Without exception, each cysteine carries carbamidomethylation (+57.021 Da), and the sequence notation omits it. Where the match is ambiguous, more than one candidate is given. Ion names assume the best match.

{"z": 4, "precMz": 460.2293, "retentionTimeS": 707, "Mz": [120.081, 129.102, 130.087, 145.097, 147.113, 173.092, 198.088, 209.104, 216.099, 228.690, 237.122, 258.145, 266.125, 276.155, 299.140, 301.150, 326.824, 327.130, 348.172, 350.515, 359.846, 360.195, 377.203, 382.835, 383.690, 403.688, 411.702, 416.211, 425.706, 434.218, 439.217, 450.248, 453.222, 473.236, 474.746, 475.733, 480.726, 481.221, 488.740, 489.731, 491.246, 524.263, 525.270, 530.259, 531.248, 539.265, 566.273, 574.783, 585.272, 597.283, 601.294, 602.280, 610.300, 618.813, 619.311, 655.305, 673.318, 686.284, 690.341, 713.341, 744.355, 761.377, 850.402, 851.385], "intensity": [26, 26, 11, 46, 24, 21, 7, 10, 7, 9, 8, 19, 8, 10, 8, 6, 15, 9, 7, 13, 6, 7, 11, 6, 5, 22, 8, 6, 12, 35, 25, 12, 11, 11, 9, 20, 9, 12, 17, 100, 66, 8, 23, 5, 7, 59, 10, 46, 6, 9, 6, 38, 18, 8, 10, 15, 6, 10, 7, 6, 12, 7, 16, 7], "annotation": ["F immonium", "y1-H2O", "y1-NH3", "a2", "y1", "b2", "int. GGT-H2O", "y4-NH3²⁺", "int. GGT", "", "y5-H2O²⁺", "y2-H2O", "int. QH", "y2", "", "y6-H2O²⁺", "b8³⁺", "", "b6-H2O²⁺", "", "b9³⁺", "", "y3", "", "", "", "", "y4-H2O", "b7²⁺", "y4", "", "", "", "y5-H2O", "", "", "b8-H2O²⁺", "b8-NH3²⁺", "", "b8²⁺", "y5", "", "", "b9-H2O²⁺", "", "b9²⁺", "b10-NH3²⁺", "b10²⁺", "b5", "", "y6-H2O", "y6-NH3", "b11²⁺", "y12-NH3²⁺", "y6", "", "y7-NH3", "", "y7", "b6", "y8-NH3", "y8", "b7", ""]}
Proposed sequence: TAFQHQHQVAAQGGTEK
Certainty: very strong
Mods: none
Molecular formula: C78H120N26O26
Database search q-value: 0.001
Observed mass: 1836.888 Da

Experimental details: Protein cleavage by trypsin. Peptides were fragmented with HCD and the spectra were recorded on Q Exactive HF.